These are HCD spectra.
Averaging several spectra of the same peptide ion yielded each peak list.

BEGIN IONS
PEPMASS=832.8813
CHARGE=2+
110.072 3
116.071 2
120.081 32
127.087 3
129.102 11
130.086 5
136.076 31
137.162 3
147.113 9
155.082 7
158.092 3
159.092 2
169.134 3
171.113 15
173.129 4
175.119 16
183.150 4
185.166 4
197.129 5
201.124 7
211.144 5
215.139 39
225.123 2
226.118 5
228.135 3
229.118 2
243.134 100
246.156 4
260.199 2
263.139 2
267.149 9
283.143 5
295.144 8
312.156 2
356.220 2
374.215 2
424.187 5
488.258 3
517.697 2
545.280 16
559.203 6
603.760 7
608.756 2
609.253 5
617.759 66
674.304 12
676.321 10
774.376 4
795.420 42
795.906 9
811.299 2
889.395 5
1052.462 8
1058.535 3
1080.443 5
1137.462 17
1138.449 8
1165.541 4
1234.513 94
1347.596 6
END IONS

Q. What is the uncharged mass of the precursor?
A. The expression (m/z − 1.00728) × 2 evaluates to 1663.748 Da.

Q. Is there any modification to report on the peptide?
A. Yes, this peptide carries carbamidomethylation on C6 and oxidation on M10.

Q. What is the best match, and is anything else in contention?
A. IEIPGC(cam)SLCM(ox)GNQAR, 99%

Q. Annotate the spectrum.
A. y1 175.119; y2 246.156; y3 374.215; y4 488.258; y5 545.280; b2 243.134; b3 356.220; y1-NH3 158.092; y10-H2O 1137.462; y10-NH3 1138.449; b2-H2O 225.123; a2 215.139

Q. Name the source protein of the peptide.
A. Aconitate hydratase B (acnB, P36683), residues 764 to 778.

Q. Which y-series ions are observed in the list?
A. y1, y2, y3, y4 and y5.

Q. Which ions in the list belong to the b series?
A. b2 and b3.